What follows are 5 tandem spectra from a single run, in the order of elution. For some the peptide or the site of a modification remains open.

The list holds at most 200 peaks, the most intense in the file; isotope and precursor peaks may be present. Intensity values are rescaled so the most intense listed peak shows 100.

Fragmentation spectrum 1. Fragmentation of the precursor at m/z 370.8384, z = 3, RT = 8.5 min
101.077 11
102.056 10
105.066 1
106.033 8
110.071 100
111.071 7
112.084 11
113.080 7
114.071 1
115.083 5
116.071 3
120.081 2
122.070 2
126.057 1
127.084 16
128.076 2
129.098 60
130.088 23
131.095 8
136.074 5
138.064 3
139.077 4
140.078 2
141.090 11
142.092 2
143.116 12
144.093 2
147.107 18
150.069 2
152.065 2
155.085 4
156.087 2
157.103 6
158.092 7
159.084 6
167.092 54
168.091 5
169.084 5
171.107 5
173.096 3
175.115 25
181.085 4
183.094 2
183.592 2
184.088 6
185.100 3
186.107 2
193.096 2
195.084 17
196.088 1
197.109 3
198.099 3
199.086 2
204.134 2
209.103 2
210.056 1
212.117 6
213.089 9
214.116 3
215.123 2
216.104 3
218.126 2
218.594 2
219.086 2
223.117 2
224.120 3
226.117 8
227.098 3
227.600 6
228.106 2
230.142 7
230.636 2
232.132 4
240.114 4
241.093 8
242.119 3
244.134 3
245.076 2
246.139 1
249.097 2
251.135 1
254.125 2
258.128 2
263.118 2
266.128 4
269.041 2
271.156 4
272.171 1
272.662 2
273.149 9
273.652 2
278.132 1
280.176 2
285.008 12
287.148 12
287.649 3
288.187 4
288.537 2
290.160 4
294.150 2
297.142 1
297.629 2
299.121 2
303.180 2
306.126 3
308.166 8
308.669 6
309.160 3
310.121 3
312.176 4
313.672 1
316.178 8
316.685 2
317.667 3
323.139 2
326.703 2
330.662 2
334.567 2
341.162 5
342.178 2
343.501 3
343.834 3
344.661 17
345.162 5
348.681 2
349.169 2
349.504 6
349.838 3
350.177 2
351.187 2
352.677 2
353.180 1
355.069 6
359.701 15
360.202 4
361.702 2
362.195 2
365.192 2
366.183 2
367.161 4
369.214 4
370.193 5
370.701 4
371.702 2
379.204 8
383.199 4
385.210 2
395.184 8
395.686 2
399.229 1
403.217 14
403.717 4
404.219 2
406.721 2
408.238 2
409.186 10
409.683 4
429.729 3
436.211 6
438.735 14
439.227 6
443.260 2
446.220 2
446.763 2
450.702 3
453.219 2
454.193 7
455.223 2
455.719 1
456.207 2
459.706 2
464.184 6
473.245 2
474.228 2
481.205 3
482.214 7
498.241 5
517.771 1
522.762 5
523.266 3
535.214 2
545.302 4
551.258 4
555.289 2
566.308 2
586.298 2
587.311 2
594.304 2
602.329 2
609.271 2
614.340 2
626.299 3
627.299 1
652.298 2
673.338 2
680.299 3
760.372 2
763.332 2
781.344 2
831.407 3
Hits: unknown

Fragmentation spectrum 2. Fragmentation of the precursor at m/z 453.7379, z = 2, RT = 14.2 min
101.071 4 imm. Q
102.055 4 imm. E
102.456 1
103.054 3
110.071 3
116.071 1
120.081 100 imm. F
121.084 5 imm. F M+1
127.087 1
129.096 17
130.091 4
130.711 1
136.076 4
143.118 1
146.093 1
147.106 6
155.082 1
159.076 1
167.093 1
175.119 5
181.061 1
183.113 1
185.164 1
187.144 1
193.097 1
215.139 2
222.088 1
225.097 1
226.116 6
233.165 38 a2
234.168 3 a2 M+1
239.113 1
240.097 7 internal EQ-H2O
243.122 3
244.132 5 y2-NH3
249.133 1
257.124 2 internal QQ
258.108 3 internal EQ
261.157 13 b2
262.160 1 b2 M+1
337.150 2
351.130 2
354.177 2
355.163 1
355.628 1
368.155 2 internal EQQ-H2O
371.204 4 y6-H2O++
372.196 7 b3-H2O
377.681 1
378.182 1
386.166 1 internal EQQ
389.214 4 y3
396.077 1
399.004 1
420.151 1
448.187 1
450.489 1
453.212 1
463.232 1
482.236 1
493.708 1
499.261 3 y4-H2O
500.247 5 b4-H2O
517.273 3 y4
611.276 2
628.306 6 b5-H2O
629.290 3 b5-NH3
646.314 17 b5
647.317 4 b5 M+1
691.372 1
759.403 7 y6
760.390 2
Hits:
1. FLEQQNK [fairly confident, 85%]

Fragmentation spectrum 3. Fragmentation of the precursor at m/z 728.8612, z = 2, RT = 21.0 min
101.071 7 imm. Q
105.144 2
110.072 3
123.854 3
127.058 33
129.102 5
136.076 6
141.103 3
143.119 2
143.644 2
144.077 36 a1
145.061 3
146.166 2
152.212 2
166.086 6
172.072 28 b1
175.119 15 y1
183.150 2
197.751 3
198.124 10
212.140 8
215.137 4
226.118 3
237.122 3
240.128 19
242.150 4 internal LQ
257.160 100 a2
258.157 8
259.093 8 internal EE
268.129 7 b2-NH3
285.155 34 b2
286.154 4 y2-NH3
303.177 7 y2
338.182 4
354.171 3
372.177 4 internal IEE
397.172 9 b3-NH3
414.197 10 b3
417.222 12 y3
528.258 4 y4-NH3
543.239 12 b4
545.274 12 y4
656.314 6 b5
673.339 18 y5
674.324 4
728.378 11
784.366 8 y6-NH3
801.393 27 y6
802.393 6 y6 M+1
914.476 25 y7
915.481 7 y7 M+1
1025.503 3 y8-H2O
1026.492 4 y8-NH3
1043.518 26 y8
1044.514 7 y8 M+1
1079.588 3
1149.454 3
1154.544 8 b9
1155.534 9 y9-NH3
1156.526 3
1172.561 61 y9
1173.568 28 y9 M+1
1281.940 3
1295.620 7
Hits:
1. (+57.02)-NIEELQQQNQR [fairly confident, 85%]

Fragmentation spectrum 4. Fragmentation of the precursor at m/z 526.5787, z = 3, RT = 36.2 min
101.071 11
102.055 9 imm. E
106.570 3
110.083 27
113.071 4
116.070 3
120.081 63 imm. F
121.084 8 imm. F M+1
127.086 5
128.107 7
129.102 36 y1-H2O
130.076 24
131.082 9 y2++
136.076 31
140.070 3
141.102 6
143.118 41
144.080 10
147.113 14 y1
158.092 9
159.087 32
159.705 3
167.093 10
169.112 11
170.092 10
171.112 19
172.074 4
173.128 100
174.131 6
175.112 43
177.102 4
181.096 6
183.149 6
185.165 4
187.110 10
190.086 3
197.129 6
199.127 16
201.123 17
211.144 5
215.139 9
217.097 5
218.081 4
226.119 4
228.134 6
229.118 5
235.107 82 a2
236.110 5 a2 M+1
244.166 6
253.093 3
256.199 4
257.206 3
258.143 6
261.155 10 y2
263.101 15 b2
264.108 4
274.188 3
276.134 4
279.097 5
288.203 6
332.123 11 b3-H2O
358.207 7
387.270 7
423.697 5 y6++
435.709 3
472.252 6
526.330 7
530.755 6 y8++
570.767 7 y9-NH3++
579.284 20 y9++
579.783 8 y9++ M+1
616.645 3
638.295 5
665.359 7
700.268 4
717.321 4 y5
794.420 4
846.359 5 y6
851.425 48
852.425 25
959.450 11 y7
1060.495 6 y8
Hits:
1. DFSAPTLEDH(+57.02)FNK [leaning, 65%]
2. DFSAPTLED(+57.02)HFNK [doubtful, 5%]
These differ only in where the modification sits.

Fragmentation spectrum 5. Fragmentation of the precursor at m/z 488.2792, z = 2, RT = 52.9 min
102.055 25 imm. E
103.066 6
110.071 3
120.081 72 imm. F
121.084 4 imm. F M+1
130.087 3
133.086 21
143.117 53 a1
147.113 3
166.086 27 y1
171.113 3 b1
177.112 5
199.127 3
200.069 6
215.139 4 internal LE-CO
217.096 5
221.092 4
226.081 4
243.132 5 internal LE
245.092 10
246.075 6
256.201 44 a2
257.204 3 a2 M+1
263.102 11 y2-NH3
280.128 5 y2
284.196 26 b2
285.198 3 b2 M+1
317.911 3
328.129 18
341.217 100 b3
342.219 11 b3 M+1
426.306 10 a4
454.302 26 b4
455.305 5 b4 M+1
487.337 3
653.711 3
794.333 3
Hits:
1. (+57.02)-ILGLLENF [fairly confident, 90%]

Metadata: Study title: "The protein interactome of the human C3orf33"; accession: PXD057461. The sample derives from Homo sapiens. RIPA/IP buffer lysis, anti-Flag M2 magnetic bead pull-down, 3xFlag peptide elution, reduction, alkylation, trypsin digestion, C18 desalting; LC-MS/MS on Q Exactive. Experimental condition: strain: U2OS; material: cells; genotype: stable expression of 3xFlag-tagged C3orf33; treatment: anti-Flag affinity purification; medium: DMEM high glucose with 10% FBS; extract: anti-Flag bead eluate (3xFlag peptide competition). Proteins were cut into peptides with trypsin. Data were collected on Q Exactive.